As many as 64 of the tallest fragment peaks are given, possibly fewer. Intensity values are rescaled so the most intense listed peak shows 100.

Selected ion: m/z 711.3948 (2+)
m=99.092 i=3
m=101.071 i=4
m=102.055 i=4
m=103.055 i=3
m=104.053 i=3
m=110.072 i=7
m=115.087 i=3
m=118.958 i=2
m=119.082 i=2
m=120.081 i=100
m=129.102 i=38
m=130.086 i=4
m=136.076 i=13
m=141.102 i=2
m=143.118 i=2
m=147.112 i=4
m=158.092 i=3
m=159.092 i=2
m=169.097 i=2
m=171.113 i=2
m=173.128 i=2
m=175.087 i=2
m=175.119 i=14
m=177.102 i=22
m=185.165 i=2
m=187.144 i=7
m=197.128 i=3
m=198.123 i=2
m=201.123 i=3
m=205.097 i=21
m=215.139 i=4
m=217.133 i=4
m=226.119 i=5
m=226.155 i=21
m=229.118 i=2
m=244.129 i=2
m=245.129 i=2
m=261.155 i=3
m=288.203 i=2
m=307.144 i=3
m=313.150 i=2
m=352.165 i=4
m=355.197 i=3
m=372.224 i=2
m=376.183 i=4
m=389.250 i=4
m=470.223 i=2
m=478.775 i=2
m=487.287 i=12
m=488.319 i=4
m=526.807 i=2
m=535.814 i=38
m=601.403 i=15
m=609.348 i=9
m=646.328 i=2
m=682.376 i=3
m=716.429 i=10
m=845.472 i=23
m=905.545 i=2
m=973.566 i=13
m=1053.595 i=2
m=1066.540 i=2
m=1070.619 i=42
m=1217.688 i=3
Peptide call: GFFPKEDLVTLR
Probability correct: 0.99
Mods: none | Monoisotopic mass: 1420.7715 Da | Mass error: +2.5 ppm | Matched intensity: 76% | Bond coverage: 10 of 11 | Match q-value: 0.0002 | Organism: Roseburia intestinalis | Observed mass: 1420.775 Da
Ions assigned: Imm-E 102.055 | Imm-F 120.081 | y1-NH3 158.092 | internal VT-CO 173.128 | y1 175.119 | a2 177.102 | internal TL-CO 187.144 | internal TL-H2O 197.128 | internal VT 201.123 | b2 205.097 | internal TL 215.139 | internal FP-CO 217.133 | internal PK 226.155 | internal DL 229.118 | internal FP 245.129 | y2 288.203 | b3 352.165 | internal PKE 355.197 | y3-NH3 372.224 | y3 389.250 | internal PKED 470.223 | y8-NH3²⁺ 478.775 | y8²⁺ 487.287 | y4 488.319 | y9-H2O²⁺ 526.807 | y9²⁺ 535.814 | y5 601.403 | y10²⁺ 609.348 | internal PKEDLV 682.376 | y6 716.429 | y7 845.472 | y8 973.566 | y9-NH3 1053.595 | y9 1070.619 | y10 1217.688

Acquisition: Sampled organism(s): Roseburia intestinalis L1-82. Experimental condition: strain: L1-82; genome: PRJNA30005; medium: YCFA with 0.5% acetylated galactoglucomannan; time: mid-exponential phase. The enzyme used for digestion was trypsin. Fragment spectra were generated by HCD and measured on Q Exactive.